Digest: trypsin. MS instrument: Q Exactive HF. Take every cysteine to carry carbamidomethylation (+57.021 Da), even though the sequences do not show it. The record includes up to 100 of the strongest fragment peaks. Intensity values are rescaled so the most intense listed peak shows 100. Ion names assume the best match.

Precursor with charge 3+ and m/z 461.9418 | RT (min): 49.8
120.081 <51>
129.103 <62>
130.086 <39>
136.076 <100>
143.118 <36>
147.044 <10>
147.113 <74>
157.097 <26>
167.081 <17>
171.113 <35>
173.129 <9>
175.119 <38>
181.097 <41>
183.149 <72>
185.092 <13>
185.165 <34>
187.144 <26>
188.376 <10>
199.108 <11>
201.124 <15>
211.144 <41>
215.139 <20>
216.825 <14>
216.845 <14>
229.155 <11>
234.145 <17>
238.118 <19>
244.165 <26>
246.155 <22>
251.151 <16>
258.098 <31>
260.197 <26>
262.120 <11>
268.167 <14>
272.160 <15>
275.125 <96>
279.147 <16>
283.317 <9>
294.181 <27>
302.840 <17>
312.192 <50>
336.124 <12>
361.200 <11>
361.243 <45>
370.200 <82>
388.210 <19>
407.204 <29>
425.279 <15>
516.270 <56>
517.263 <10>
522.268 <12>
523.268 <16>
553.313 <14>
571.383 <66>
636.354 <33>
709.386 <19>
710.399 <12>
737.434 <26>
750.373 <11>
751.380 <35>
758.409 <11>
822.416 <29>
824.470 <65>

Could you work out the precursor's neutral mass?
1382.804 Da, i.e. (m/z − 1.00728) × 3.

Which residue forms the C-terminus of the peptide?
The residue is lysine (K).

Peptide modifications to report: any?
No modifications to list.

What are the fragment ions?
y1-H2O: 129.10
y1-NH3: 130.09
y1: 147.11
y4-NH3^2: 229.16
y2: 260.20
b2: 275.13
int(PIT-H2O): 294.18
int(PIT): 312.19
y3: 361.24
b3-H2O: 370.20
b3: 388.21
int(PITL): 425.28
b4: 516.27
y5: 571.38

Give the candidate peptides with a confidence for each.
* HHLQPTVPITLK - 0.99

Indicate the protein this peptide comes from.
Hydroxyacylglutathione hydrolase (gloB, B4EUG1, Proteus mirabilis), residues 197 to 208.

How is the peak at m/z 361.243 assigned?
The peak at m/z 361.243 is the ion y3, which here means the last 3 residues (TLK), charge 1+.